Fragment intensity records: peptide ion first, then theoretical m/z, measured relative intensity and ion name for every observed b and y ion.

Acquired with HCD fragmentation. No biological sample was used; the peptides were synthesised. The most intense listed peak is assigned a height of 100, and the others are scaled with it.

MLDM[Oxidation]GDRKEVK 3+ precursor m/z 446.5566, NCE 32
147.113 52 y1
245.132 14 b2
246.181 56 y2
330.214 5 y5^2+
375.224 4 y3
416.238 7 y7^2+
482.223 4 b8^2+
489.755 50 y8^2+
546.744 2 b9^2+
547.269 100 y9^2+
603.811 91 y10^2+
659.420 11 y5
831.468 15 y7
978.504 3 y8
1093.531 3 y9

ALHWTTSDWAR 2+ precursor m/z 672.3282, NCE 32
175.119 11 y1
185.128 1 b2
246.156 1 y2
322.187 79 b3
432.235 28 y3
508.267 8 b4
511.738 1 y8^2+
547.262 3 y4
549.754 1 b9^2+
580.268 79 y9^2+
609.314 5 b5
634.294 5 y5
636.810 4 y10^2+
735.342 22 y6
836.390 75 y7
912.421 4 b8
1022.469 100 y8
1159.528 8 y9

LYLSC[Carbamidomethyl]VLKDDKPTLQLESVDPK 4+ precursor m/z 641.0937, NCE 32
147.113 7 y1
244.166 100 y2
277.155 18 b2
359.193 2 y3
390.239 1 b3
458.261 1 y4
477.271 1 b4
545.293 4 y5
613.835 3 y11^2+
674.336 5 y6
677.882 1 y12^2+
695.701 1 y18^3+
724.712 3 y19^3+
735.396 1 y13^2+
736.370 2 b6
762.407 15 y20^3+
767.403 1 b13^2+
787.420 5 y7
816.761 4 y21^3+
849.454 1 b7
856.957 2 y15^2+
887.974 1 b15^2+
913.499 3 y16^2+
915.478 4 y8
944.516 1 b16^2+
963.033 1 y17^2+
1028.562 1 y9
1052.553 1 b18^2+
1086.564 2 y19^2+
1129.610 1 y10
1226.663 3 y11
1584.812 1 y14

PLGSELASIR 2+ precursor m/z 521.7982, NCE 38
175.119 13 y1
211.144 18 b2
268.166 7 b3
288.203 2 y2
355.198 2 b4
375.235 4 y3
446.272 8 y4
473.272 1 y9^2+
484.240 2 b5
559.356 17 y5
597.324 1 b6
688.399 8 y6
775.431 12 y7
832.452 100 y8
945.536 43 y9

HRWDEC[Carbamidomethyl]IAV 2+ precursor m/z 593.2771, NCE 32
118.086 9 y1
189.123 14 y2
294.167 5 b2
298.140 11 b4^2+
362.662 7 b5^2+
442.677 100 b6^2+
499.219 13 b7^2+
534.738 9 b8^2+
595.274 9 b4
724.316 16 b5
884.347 32 b6
997.431 12 b7
1068.468 7 b8

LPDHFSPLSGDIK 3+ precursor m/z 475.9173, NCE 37
147.113 71 y1
211.144 19 b2
232.119 1 b4^2+
260.197 100 y2
305.653 3 b5^2+
349.169 5 b6^2+
365.211 7 y7^2+
375.224 8 y3
397.695 6 b7^2+
432.245 20 y4
463.230 18 b4
519.277 87 y5
550.790 8 y10^2+
608.304 4 y11^2+
610.298 7 b5
632.361 27 y6
656.830 4 y12^2+
697.330 29 b6
729.414 51 y7
794.383 6 b7
816.446 34 y8
963.515 19 y9
1100.573 3 y10

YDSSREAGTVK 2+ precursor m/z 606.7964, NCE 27
147.113 53 y1
246.181 24 y2
279.098 11 b2
467.751 100 y9^2+
475.287 6 y5
484.209 4 b9^2+
525.265 5 y10^2+
533.744 4 b10^2+
809.342 4 b7
866.364 5 b8
934.495 4 y9
967.412 44 b9
1066.480 58 b10